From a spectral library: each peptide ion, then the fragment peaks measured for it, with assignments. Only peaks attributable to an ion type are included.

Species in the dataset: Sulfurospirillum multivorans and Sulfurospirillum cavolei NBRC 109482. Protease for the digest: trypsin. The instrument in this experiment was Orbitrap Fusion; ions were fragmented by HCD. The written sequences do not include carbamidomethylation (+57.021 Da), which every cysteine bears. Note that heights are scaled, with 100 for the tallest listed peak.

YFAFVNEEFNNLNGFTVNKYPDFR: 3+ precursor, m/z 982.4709
120.081	62	imm F
136.076	62	imm Y
175.119	19	y1
219.113	26	y3²⁺
262.118	29	int(FN)
283.144	90	a2
311.139	76	b2
322.187	100	y2
366.181	13	int(FAF)
382.176	77	b3
501.249	16	a4
529.246	12	b4
534.268	60	y4
697.331	27	y5
825.425	9	y6
899.947	18	y15²⁺
939.469	18	y7
973.483	21	y16²⁺
1038.002	17	y17²⁺
1102.522	12	y18²⁺
1139.586	14	y9
1151.033	10	y19-NH3²⁺
1159.547	48	y19²⁺
1209.078	24	y20²⁺
1282.613	11	y21²⁺
1283.117	22	y21²⁺ M+1
1318.135	17	y22²⁺
1343.678	12	y11
1457.720	15	y12
Probability correct: 0.99

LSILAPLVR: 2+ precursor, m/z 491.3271
157.133	3	int(LA-CO)
158.092	2	y1-NH3
173.128	23	a2
175.119	16	y1
183.113	7	b2-H2O
183.149	2	int(PL-CO)
185.128	4	int(LA)
199.180	14	int(IL-CO)
201.123	32	b2
211.144	3	int(PL)
227.175	11	int(IL)
242.666	5	y4²⁺
257.161	2	y2-NH3
278.184	2	y5²⁺
282.181	2	int(LAP)
296.197	27	b3-H2O
298.212	3	int(ILA)
310.212	2	int(PLV)
314.207	12	b3
385.244	4	int(SILA)
467.298	9	y4-NH3
484.324	61	y4
538.335	3	y5-NH3
555.362	84	y5
668.446	100	y6
781.530	34	y7
850.552	3	y8-H2O
868.562	33	y8
Probability correct: 0.99